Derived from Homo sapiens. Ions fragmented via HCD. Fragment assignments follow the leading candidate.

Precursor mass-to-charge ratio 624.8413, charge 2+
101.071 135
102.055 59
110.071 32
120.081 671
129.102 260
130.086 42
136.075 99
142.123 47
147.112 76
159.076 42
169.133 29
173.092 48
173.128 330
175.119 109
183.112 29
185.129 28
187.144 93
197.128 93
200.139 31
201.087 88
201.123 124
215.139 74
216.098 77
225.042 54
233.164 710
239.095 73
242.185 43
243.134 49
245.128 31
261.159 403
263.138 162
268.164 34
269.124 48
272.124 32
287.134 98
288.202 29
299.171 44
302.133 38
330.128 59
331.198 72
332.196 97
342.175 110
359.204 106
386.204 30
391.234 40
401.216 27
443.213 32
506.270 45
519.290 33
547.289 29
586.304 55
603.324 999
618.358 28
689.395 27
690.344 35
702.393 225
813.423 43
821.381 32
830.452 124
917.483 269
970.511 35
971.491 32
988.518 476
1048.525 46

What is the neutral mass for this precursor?
Result 1247.668 Da; calc: (m/z − 1.00728) × 2.

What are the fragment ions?
Imm-Q = 101.071, Imm-F = 120.081, internal AS = 159.076, internal VP-28 = 169.133, y1 = 175.119, internal LA = 185.129, internal VP = 197.128, internal SQ = 216.098, a2 = 233.164, y2-17 = 245.128, b2 = 261.159, internal ASQ-18 = 269.124, internal ASQ = 287.134, b3 = 332.196, y3-17 = 342.175, y3 = 359.204, internal ASQV = 386.204, b4-18 = 401.216, y4 = 506.270, a5 = 519.290, b5 = 547.289, y5-17 = 586.304, y5 = 603.324, y6 = 702.393, y7-17 = 813.423, y7 = 830.452, y8 = 917.483, b9-17 = 970.511, y9-17 = 971.491, y9 = 988.518

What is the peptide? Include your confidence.
FLASQVPFPSR
Confidence in the match: firm